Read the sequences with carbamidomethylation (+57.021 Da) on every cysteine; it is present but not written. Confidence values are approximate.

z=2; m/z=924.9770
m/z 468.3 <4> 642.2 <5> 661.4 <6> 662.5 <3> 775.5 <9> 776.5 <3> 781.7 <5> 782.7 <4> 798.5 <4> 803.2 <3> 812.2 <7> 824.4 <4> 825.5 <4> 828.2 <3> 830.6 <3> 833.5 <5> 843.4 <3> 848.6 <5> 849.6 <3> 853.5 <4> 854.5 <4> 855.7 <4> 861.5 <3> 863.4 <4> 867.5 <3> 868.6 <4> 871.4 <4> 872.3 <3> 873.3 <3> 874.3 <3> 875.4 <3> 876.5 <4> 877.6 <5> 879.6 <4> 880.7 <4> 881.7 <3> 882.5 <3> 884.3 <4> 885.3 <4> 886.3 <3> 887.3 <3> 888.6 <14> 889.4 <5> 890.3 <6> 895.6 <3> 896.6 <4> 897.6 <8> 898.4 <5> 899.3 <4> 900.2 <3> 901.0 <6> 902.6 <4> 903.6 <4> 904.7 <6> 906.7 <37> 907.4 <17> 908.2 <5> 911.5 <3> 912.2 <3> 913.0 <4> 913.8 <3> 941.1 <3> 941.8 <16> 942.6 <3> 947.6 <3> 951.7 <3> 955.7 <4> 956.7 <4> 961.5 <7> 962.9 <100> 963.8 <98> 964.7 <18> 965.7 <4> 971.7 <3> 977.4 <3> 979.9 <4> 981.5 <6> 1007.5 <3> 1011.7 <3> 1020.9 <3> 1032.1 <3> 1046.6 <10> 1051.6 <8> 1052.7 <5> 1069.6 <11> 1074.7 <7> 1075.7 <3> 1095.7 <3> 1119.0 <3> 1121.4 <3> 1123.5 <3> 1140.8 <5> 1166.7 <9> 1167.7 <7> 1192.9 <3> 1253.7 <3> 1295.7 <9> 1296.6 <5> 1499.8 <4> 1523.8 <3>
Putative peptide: LLVDLEDYLNDTLANK [90%]
Modified residues: none; Chemical formula: C82H133N19O29; Calculated monoisotopic mass: 1847.9517 Da; Precursor error: -6.6 ppm; Share of listed intensity explained: 17%; Bonds covered: 7 of 15; Precursor neutral mass: 1847.939 Da; Residues the ladder does not order: L1-V3, D4-L5, D11-K16
Peak annotations:
m/z 888.6: y8
m/z 1046.6: a9
m/z 1295.7: y11
m/z 1166.7: y10
m/z 775.5: y7
m/z 1051.6: y9
m/z 1167.7: y10 iso1
m/z 1074.7: b9
m/z 961.5: b8
m/z 661.4: y6
m/z 1052.7: y9 iso1
m/z 1296.6: y11 iso1
m/z 798.5: b7
m/z 1499.8: b13-H2O
m/z 1523.8: y13
m/z 776.5: y7 iso1
m/z 1075.7: b9 iso1
m/z 662.5: y6 iso1

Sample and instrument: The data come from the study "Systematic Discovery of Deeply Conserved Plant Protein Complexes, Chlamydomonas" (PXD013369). The sample is from Chlamydomonas reinhardtii. Experimental condition: run type: fraction series; strain: UTEX 2337 (cell wall-less); material: whole cells; extract: nuclear extract (CelLytic PN kit); method: size exclusion fractionation (BioSep-SEC-s4000), Orbitrap Fusion; fraction: 34. Digestion was done with trypsin. Fragment masses are of low resolution, good to about 0.5 m/z.